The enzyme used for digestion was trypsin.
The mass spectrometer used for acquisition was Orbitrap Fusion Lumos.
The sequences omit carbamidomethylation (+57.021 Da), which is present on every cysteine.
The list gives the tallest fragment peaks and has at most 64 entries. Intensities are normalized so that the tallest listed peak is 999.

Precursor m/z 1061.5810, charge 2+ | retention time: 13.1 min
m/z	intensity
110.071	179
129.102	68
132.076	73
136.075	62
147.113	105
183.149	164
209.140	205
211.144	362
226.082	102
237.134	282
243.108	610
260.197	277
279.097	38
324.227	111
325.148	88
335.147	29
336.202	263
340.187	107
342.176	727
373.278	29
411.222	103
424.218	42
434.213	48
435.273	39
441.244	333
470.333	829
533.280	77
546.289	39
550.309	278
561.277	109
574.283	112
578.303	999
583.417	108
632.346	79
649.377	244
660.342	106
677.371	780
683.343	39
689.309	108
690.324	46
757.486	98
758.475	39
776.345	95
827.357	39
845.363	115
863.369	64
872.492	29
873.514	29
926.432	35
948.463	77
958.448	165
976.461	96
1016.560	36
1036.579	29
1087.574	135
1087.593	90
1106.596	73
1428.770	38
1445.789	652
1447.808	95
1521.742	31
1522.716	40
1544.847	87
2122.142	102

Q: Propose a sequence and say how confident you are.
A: NQVVHVPLEAYDSSLPLIK
Certainty: 0.99

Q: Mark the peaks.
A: 110.071 is imm H; 129.102 is y1-H2O; 136.075 is imm Y; 147.113 is y1; 183.149 is PL-CO internal; 209.140 is VH-CO internal; 211.144 is PL internal; 226.082 is b2-NH3; 237.134 is VH internal; 243.108 is b2; 260.197 is y2; 279.097 is YD internal; 324.227 is LPL internal; 325.148 is b3-NH3; 336.202 is VVH internal; 340.187 is PLE internal; 342.176 is b3; 373.278 is y3; 411.222 is PLEA internal; 424.218 is b4-NH3; 435.273 is VVHV internal; 441.244 is b4; 470.333 is y4; 550.309 is a5; 561.277 is b5-NH3; 574.283 is PLEAY internal; 578.303 is b5; 583.417 is y5; 649.377 is a6; 660.342 is b6-NH3; 677.371 is b6; 683.343 is b12(2+); 689.309 is PLEAYD internal; 757.486 is y7; 1016.560 is b9; 1087.593 is b10; 1106.596 is y10; 1428.770 is y13-NH3; 1445.789 is y13; 1521.742 is b14-H2O; 1522.716 is b14-NH3; 1544.847 is y14; 2122.142 is prec

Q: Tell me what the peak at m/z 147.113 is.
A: m/z 147.113, ion y1, the last residue (K), charge 1+.

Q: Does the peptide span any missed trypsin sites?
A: None present.

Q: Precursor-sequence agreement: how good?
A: Using the theoretical m/z of 1061.5808, one obtains an error of +0.2 ppm.